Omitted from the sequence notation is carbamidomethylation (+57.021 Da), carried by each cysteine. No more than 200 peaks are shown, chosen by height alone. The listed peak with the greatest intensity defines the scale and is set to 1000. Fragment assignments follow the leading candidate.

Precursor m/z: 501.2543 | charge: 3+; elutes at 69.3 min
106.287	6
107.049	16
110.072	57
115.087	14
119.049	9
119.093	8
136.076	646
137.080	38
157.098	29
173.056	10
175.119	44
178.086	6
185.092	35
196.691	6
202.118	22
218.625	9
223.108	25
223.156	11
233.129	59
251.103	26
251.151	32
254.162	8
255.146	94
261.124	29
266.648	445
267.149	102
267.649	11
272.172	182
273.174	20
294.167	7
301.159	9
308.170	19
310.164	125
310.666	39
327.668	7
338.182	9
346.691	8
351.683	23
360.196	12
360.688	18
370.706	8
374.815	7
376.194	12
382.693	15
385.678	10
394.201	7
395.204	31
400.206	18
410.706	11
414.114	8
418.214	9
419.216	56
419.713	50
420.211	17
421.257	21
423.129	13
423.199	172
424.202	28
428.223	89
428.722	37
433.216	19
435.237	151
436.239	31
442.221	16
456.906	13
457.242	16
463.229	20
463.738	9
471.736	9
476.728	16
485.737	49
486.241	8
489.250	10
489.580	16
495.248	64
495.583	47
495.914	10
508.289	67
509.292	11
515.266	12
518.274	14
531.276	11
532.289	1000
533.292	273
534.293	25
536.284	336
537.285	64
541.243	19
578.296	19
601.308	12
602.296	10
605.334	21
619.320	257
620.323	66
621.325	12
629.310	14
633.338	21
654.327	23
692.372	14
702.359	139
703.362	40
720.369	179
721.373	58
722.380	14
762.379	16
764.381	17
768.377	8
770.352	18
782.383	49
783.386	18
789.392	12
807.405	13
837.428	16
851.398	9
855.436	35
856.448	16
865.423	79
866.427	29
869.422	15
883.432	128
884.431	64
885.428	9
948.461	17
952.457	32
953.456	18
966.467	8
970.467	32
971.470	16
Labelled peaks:
175.12 → y1+ +R
376.19 → y3+ +NS
433.22 → y4+ +G
532.29 → y5+ +V
266.65 → y5++
619.32 → y6+ +S
310.16 → y6++
883.43 → b8+
970.47 → b9+ +S
515.27 → y5-NH3+
601.31 → y6-H2O+
602.30 → y6-NH3+
301.16 → y6-H2O++
463.74 → y9-H2O++
578.30 → y11-NH3++
768.38 → b7-H2O+
865.42 → b8-H2O+
952.46 → b9-H2O+
495.25 → precursor-H2O+++
157.10 → VG internal
185.09 → PS internal
267.15 → y5++ iso1
267.65 → y5++ iso2
310.67 → y6++ iso1
495.58 → precursor-H2O+++ iso1
495.91 → precursor-H2O+++ iso2
533.29 → y5+ iso1
534.29 → y5+ iso2
620.32 → y6+ iso1
621.33 → y6+ iso2
866.43 → b8-H2O+ iso1
884.43 → b8+ iso1
885.43 → b8+ iso2
953.46 → b9-H2O+ iso1
971.47 → b9+ iso1
ID: SLEEVLDPSVGNSR
Match probability: 75%
Precursor neutral mass: 1500.741 Da

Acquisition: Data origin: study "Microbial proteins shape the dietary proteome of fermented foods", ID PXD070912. The sample: material: tempeh; extract: SDS lysate, S-Trap tryptic peptides. Proteolysis: trypsin. MS/MS on Orbitrap Exploris 480, fragmentation by HCD.